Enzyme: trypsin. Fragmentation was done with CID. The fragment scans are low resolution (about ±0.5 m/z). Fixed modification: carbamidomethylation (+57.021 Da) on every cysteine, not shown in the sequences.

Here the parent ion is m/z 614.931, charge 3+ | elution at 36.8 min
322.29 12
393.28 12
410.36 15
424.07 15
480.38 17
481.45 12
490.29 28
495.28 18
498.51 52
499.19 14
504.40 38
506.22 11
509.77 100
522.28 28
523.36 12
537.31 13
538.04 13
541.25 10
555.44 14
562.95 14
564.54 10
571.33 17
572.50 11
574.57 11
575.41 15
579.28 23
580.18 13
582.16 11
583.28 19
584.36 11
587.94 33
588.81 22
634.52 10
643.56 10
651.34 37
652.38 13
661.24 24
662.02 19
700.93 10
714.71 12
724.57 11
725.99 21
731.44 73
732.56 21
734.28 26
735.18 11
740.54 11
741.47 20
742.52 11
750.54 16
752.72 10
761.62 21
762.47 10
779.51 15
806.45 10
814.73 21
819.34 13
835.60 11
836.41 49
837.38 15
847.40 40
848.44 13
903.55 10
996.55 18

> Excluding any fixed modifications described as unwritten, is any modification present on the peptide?
Yes, namely oxidation on M1.

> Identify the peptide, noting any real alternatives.
M[+15.9949]REGDELCGQEEAFR
Confidence in the match: 0.99

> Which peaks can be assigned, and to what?
322.29 = y2+; 393.28 = y3+; 490.29 = b4+; 498.51 = y8++; 504.40 = b8++; 522.28 = y4+; 523.36 = y4+ iso1; 555.44 = y9++; 587.94 = b10-H2O++; 651.34 = y5+; 652.38 = y5+ iso1; 661.24 = b11++; 725.99 = b12++; 734.28 = b6+; 735.18 = b6+ iso1; 779.51 = y6+; 836.41 = y7+; 837.38 = y7+ iso1; 847.40 = b7+

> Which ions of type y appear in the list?
y2, y3, y4, y5, y6, y7, y8 and y9.